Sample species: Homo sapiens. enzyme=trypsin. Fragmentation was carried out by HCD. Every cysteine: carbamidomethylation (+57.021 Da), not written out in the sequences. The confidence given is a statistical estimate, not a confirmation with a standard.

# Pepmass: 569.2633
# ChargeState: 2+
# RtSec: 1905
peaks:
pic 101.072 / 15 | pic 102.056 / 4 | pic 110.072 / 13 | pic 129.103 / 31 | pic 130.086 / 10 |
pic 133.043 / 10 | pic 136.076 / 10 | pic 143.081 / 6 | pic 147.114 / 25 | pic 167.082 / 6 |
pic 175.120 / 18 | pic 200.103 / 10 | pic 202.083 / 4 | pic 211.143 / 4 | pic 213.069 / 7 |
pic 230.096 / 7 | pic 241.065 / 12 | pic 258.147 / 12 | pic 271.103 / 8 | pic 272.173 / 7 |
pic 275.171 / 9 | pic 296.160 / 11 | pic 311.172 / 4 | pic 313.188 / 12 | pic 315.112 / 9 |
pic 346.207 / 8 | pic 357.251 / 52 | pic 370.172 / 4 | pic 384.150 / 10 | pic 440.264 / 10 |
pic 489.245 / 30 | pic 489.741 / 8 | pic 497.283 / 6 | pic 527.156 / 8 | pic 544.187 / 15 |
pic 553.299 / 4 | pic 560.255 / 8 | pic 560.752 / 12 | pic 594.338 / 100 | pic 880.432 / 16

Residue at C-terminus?
R, arginine.

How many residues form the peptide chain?
Its length is 11 residues.

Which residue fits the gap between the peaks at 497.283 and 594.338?
The gap equals 97.055 and corresponds to proline (P), which has a residue mass of 97.053.

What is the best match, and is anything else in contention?
CPGNDPGPPAR [0.99]

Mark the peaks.
y1	175.120
y4	440.264
y5	497.283
y6	594.338
y9	880.432
y10++	489.245
b3	315.112
b5	544.187
b5-NH3	527.156
a1	133.043
a2	230.096
prec-H2O++	560.255
prec-NH3++	560.752
internal-PGND	384.150

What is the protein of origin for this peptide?
Protein FAM110C (FAM110C, Q1W6H9), residues 70 to 80.

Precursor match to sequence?
The mass error is +7.7 ppm, as the calculated m/z is 569.2589.

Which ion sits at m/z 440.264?
You are looking at y4 at m/z 440.264, which corresponds to the last 4 residues (PPAR), charge 1+.